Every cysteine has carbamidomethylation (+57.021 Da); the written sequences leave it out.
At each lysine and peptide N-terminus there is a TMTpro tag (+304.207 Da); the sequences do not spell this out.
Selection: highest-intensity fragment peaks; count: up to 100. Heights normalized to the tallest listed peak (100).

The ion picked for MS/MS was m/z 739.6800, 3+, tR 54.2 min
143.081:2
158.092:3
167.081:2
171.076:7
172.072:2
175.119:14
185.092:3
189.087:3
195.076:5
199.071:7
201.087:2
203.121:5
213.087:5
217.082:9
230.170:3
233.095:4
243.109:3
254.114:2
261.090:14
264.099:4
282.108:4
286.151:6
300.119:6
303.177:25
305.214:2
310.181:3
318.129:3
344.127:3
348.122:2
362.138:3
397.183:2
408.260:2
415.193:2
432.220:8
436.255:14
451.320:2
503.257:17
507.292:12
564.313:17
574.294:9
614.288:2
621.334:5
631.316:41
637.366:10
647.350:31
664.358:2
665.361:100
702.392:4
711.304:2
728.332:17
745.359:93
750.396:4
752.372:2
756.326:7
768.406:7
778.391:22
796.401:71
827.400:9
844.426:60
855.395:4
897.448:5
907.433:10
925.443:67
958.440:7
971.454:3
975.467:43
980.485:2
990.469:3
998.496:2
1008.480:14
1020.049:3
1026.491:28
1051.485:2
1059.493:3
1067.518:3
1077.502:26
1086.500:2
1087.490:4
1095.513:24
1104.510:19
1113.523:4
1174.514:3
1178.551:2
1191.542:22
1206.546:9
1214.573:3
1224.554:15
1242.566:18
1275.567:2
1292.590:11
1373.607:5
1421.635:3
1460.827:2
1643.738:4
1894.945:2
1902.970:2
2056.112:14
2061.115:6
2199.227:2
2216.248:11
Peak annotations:
175.12: y1 +R
303.18: y2 +Q
432.22: y3 +E
503.26: y4 +A
574.29: y5 +A
631.32: y6 +G
745.36: y7 +N
844.43: y8 +V
975.47: y9 +M
1104.51: y10 +E
1191.54: y11 +S
1292.59: y12 +T
1421.64: y13 +E
436.26: b1 +M
507.29: b2 +A
564.31: b3 +G
665.36: b4 +T
796.40: b5 +M
925.44: b6 +E
1026.49: b7 +T
1113.52: b8 +S
1242.57: b9 +E
1373.61: b10 +M
1643.74: b13 +VNG
158.09: y1-NH3
286.15: y2-NH3
415.19: y3-NH3
614.29: y6-NH3
728.33: y7-NH3
827.40: y8-NH3
958.44: y9-NH3
1086.50: y10-H2O
1087.49: y10-NH3
1174.51: y11-NH3
1275.57: y12-NH3
647.35: b4-H2O
778.39: b5-H2O
907.43: b6-H2O
1008.48: b7-H2O
1095.51: b8-H2O
1224.55: b9-H2O
408.26: a1
637.37: a4
768.41: a5
897.45: a6
998.50: a7
1214.57: a9
143.08: int(AA)
171.08: int(TS-H2O)
172.07: int(NG)
189.09: int(TS)
199.07: int(SE-H2O)
201.09: int(AE)
217.08: int(SE)
233.10: int(TM)
243.11: int(NGA)
261.09: int(ME)
300.12: int(ETS-H2O)
318.13: int(ETS)
344.13: int(TME-H2O)
348.12: int(SEM)
362.14: int(TME)
305.21: whole tag
Call: MAGTMETSEMVNGAAEQR
Est. probability: 0.99
Monoisotopic mass: 2216.0196 Da | Intensity explained: 86% | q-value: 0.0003 | Organism: Rattus norvegicus | Residues the ladder does not order: none

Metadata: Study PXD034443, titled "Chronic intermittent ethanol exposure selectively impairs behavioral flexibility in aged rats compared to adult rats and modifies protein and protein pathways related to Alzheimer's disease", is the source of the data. The sample was obtained from Rattus norvegicus. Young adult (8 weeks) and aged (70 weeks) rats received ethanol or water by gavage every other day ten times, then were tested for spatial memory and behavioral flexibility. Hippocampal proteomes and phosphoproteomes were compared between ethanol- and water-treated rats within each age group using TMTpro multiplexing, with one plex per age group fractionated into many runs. The sample: material: hippocampus; time: aged (70 weeks old at start); tmt mix: ethanol gavage and water gavage rats; fraction: 15. The digesting enzyme was trypsin. Source instrument: Q Exactive HF.